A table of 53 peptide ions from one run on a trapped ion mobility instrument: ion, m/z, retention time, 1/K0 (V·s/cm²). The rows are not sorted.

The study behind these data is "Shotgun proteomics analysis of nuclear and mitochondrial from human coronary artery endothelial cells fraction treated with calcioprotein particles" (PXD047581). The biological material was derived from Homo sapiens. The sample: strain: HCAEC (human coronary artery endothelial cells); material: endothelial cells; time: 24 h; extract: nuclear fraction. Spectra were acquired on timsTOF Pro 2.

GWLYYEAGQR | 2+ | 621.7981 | 26.1 min | 0.934
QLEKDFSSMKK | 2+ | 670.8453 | 9.4 min | 0.976
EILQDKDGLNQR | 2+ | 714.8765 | 12.5 min | 1.006
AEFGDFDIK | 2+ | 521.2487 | 29.8 min | 0.841
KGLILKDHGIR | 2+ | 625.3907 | 9.0 min | 0.951
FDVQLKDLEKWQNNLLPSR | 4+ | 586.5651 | 43.8 min | 0.844
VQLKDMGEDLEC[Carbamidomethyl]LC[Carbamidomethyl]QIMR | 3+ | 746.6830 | 45.5 min | 0.884
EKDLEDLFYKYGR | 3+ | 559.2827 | 30.3 min | 0.866
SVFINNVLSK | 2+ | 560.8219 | 29.4 min | 0.901
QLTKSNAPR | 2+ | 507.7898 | 7.2 min | 0.873
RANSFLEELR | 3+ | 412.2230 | 21.7 min | 0.749
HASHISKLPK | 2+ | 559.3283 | 6.6 min | 0.920
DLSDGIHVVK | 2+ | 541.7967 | 18.9 min | 0.891
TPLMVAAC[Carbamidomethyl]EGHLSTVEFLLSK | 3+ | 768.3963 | 45.9 min | 1.028
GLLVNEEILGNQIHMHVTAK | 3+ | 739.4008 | 35.7 min | 0.973
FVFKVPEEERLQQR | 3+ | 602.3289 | 25.3 min | 0.888
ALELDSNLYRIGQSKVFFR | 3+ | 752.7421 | 40.4 min | 0.999
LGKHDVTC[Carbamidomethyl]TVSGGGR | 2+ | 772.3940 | 8.1 min | 1.013
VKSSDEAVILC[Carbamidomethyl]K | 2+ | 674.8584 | 13.0 min | 0.970
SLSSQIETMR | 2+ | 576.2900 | 19.3 min | 0.889
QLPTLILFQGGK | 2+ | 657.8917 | 44.4 min | 0.955
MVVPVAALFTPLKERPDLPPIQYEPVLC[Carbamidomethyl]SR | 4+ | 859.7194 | 51.0 min | 1.024
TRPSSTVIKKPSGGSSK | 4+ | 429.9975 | 7.0 min | 0.824
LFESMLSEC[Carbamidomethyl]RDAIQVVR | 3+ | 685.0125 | 39.0 min | 0.939
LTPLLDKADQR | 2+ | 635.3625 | 16.3 min | 0.987
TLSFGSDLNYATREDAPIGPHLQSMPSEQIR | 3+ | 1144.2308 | 39.2 min | 1.184
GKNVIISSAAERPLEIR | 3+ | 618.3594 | 22.1 min | 0.921
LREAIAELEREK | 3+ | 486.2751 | 14.6 min | 0.823
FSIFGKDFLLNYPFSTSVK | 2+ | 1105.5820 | 50.9 min | 1.279
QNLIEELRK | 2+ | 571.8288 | 19.2 min | 0.888
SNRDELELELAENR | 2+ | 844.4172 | 22.4 min | 1.064
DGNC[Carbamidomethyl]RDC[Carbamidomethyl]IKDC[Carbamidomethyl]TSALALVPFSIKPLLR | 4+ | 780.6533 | 46.5 min | 1.003
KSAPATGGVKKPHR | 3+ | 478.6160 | 6.4 min | 0.817
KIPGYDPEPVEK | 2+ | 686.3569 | 14.9 min | 0.979
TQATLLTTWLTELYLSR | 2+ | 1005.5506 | 53.5 min | 1.193
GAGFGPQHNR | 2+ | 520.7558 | 7.1 min | 0.869
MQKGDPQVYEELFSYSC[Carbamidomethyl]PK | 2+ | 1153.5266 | 35.7 min | 1.206
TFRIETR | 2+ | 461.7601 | 10.2 min | 0.818
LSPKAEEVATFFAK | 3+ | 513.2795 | 29.7 min | 0.833
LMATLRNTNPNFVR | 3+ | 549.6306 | 22.2 min | 0.828
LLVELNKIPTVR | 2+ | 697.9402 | 33.9 min | 1.016
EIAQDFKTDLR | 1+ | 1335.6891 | 19.4 min | 1.551
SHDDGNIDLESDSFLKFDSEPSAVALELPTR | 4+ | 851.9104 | 47.2 min | 1.077
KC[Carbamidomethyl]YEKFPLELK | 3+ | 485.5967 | 20.0 min | 0.806
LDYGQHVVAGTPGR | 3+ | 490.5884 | 15.0 min | 0.795
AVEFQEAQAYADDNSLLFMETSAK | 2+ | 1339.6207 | 45.4 min | 1.347
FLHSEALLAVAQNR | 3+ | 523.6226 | 29.6 min | 0.847
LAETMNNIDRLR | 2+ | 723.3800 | 19.3 min | 1.043
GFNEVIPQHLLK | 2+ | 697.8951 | 31.4 min | 1.016
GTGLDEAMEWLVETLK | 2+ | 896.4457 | 54.1 min | 1.076
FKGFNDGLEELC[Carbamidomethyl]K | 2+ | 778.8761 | 27.7 min | 1.030
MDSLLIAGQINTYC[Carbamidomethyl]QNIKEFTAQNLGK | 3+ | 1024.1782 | 48.1 min | 1.214
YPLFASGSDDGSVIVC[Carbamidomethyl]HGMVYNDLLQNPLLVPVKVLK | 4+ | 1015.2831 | 51.6 min | 1.152